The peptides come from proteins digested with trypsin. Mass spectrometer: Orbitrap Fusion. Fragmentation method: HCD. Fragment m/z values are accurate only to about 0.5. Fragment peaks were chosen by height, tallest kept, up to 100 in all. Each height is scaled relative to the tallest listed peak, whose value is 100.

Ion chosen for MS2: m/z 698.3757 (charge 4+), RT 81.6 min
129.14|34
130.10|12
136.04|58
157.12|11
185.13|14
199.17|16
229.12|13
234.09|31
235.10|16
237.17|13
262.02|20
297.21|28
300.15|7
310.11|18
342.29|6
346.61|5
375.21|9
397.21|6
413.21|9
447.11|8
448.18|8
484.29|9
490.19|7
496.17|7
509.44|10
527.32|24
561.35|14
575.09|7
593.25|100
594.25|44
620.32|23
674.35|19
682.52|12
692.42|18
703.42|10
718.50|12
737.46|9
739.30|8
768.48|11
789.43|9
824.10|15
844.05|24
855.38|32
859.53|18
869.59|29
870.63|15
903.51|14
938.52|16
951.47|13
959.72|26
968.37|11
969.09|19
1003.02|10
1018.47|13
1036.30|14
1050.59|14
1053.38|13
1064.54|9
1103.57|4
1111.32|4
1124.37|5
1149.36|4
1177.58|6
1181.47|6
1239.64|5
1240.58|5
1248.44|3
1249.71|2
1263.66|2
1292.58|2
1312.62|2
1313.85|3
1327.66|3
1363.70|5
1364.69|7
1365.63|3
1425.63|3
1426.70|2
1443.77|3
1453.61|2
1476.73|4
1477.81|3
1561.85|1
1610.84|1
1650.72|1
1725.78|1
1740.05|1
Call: NFIDAIIKEK[Acetyl]INPAGAPTYVPGEYK
Assignment confidence: 0.50
Alternative assignments: NFIDAIIK[Acetyl]EKINPAGAPTYVPGEYK (confidence 0.35)
The doubt is over which residue is modified.
Identified fragments for the first candidate: 593.25 = y5, 136.04 = immonium Y, 594.25 = y5 13C, 129.14 = y1-H2O, 855.38 = y7, 234.09 = a2, 869.59 = b16++, 297.21 = y5++, 959.72 = b18-H2O++, 527.32 = y9++, 844.05 = y23+++, 262.02 = b2, 674.35 = b6, 692.42 = y6, 310.11 = y2, 938.52 = y17++ or y8-H2O, 561.35 = b5, 1053.38 = y9, 968.37 = b18++, 1003.02 = y18++, 375.21 = b3, 496.17 = y4, 490.19 = b4, 1181.47 = y11, 346.61 = y6++, 1313.85 = b24-H2O++, 1327.66 = b11